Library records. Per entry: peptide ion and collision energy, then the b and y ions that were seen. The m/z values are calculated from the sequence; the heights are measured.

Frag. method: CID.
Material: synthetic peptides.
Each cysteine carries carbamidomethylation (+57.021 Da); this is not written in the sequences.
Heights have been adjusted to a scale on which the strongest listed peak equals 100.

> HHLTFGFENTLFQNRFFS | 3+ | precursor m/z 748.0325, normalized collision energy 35
245.13 1 b4++
253.12 24 y2+
275.13 5 b2+
347.18 3 b6++
388.21 2 b3+
400.19 12 y3+
420.71 7 b7++
473.23 14 y7++
485.23 9 b8++
489.26 5 b4+
529.77 4 y8++
542.25 11 b9++
556.29 20 y4+
580.30 4 y9++
592.78 40 b10++
636.33 34 b5+
637.32 4 y10++
649.32 100 b11++
670.33 40 y5+
693.35 23 b6+
701.84 11 y11++
775.38 2 y12++
786.88 77 b13++
798.39 31 y6+
840.42 13 b7+
877.42 3 y14++
945.46 75 y7+
969.46 9 b8+
1053.02 1 y17++
1058.54 13 y8+
1069.02 9 b17++
1083.50 5 b9+
1159.59 2 y9+
1184.55 5 b10+
1273.63 2 y10+
1297.63 10 b11+
1402.68 1 y11+
1444.70 2 b12+
1549.74 1 y12+

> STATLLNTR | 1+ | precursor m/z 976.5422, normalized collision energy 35
276.17 13 y2+
361.17 29 b4+
390.21 51 y3+
474.26 68 b5+
503.29 67 y4+
587.34 75 b6+
616.38 100 y5+
701.38 40 b7+
717.43 75 y6+
788.46 99 y7+
802.43 59 b8+
889.51 38 y8+

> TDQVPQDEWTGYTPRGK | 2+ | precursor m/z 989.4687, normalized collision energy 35
345.14 9 b3+
360.24 1 y3+
440.24 2 y8++
444.21 11 b4+
457.29 17 y4+
533.28 1 y9++
541.26 2 b5+
558.34 23 y5+
655.31 1 y11++
669.32 1 b6+
719.34 1 y12++
721.40 5 y6+
767.87 100 y13++
778.42 17 y7+
784.35 7 b7+
817.40 16 y14++
879.47 16 y8+
881.43 19 y15++
887.91 1 b15++
913.39 5 b8+
916.42 1 b16++
938.94 3 y16++
1065.55 13 y9+
1099.47 3 b9+
1194.59 29 y10+
1200.52 4 b10+
1257.54 3 b11+
1309.62 9 y11+
1420.60 5 b12+
1437.68 2 y12+
1521.65 4 b13+
1534.73 70 y13+
1618.70 2 b14+
1633.80 2 y14+
1774.80 1 b15+
1831.82 1 b16+

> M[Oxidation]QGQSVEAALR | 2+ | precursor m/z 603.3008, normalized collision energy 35
175.12 3 y1+
276.10 29 b2+
280.16 1 y5++
288.20 15 y2+
329.70 1 y6++
333.12 11 b3+
359.24 21 y3+
373.21 1 y7++
430.28 32 y4+
437.24 1 y8++
461.18 26 b4+
529.78 2 y10++
548.21 12 b5+
559.32 63 y5+
647.28 8 b6+
658.39 30 y6+
745.42 74 y7+
776.32 8 b7+
847.36 5 b8+
873.48 27 y8+
918.40 6 b9+
930.50 100 y9+
1031.48 9 b10+
1058.56 4 y10+

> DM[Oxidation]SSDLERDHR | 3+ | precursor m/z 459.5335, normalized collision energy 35
175.12 3 y1+
214.11 1 y3++
263.07 23 b2+
292.16 1 y4++
312.18 50 y2+
350.10 4 b3+
356.68 1 y5++
413.22 9 y6++
437.13 1 b4+
470.73 5 y7++
475.70 1 b8++
514.25 20 y8++
533.21 38 b9++
552.16 3 b5+
557.77 100 y9++
583.31 1 y4+
601.74 2 b10++
631.28 1 y10++
665.24 1 b6+
712.35 1 y5+
794.29 1 b7+
940.46 1 y7+
1065.42 1 b9+

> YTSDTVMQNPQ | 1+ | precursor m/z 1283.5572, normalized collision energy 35
358.17 1 y3+
467.18 2 b4+
486.23 9 y4+
568.22 2 b5+
617.27 20 y5+
667.29 8 b6+
716.34 3 y6+
798.33 9 b7+
817.39 5 y7+
926.39 32 b8+
932.41 1 y8+
1019.45 4 y9+
1040.44 100 b9+
1120.49 3 y10+
1137.49 8 b10+

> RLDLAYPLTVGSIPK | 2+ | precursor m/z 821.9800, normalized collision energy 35
244.17 12 y2+
270.19 1 b2+
351.21 1 y7++
357.25 1 y3+
385.22 11 b3+
415.23 2 b7++
444.28 1 y4+
471.77 1 b8++
498.30 2 b4+
501.30 6 y5+
522.30 4 b9++
569.34 7 b5+
571.83 1 b10++
573.33 1 y11++
600.34 9 b11++
600.37 9 y6+
629.87 1 y12++
643.86 3 b12++
687.39 1 y13++
700.40 2 b13++
701.42 3 y7+
732.40 43 b6+
748.93 1 b14++
814.50 3 y8+
829.46 1 b7+
911.56 12 y9+
942.54 12 b8+
1043.59 11 b9+
1074.62 3 y10+
1142.66 11 b10+
1145.66 3 y11+
1199.68 4 b11+
1258.74 19 y12+
1286.71 10 b12+
1373.77 2 y13+
1399.79 100 b13+
1486.85 1 y14+